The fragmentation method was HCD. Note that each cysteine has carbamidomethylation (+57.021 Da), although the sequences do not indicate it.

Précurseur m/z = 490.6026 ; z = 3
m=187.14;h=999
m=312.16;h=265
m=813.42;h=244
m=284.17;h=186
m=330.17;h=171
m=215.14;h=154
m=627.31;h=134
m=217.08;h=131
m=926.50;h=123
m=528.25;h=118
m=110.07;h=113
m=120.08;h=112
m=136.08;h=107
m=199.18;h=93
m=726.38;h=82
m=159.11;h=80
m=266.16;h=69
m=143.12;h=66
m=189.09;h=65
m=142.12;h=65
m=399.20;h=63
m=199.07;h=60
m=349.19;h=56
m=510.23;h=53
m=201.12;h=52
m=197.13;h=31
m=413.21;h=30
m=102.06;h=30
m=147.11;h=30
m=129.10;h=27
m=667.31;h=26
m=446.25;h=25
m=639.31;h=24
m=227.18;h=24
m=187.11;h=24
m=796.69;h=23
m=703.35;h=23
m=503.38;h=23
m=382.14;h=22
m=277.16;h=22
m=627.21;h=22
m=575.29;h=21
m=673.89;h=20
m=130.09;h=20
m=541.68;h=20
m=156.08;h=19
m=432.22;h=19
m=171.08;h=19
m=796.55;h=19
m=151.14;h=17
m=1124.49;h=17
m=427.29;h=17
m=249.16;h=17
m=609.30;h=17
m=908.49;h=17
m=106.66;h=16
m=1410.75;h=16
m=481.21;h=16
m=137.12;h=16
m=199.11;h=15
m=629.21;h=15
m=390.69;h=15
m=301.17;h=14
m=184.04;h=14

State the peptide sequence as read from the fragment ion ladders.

Neutral precursor mass: 1468.786 Da, from m/z 490.6026 at charge 3+.

y ladder (C-terminus first), start = water + proton (19.018):
y1 147.11: +128.09 = K
y2 284.17: +137.06 = H
y3 399.20: +115.03 = D
y4 528.25: +129.05 = E
y5 627.31: +99.06 = V
y6 726.38: +99.07 = V
y7 813.42: +87.04 = S
y8 926.50: +113.08 = L/I
From: last y ion; to: whole peptide (MH+); difference: 543.29 = an open gap

b ladder (N-terminus first), start = proton (1.007):
b2 215.14: +214.13 = possibly L/I + T
b3 330.17: +115.03 = D

Given the precursor mass, the b ion at 330.17 and the y ion at 926.50 break bonds that are 214.13 apart: possibly L/I + T

Combined: <214.13>D<214.13>LSVVEDHK. These steps give only the mass of each gap. L stands for leucine or isoleucine, which have the same mass.

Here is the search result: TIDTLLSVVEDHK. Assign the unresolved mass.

Gap 214.13 -> TI (214.132)
Gap 214.13 -> TL (214.132)
Total: 1468.777 Da calculated, 1468.786 Da from the precursor.

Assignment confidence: 99%
Marked peaks:
imm(E)	102.06
imm(H)	110.07
y1-H2O	129.10
y1-NH3	130.09
y1	147.11
internal SV-CO	159.11
internal SV	187.11
a2	187.14
internal DT-CO	189.09
b2-H2O	197.13
internal DT-H2O	199.07
internal LL-CO	199.18
internal LS	201.12
b2	215.14
internal DT	217.08
internal LL	227.18
y2-H2O	266.16
y2	284.17
b3-H2O	312.16
b3	330.17
internal EDH	382.14
y3	399.20
b4-H2O	413.21
internal VEDH	481.21
y4-H2O	510.23
y4	528.25
y5-H2O	609.30
y5	627.31
y6	726.38
y7	813.42
y8-H2O	908.49
y8	926.50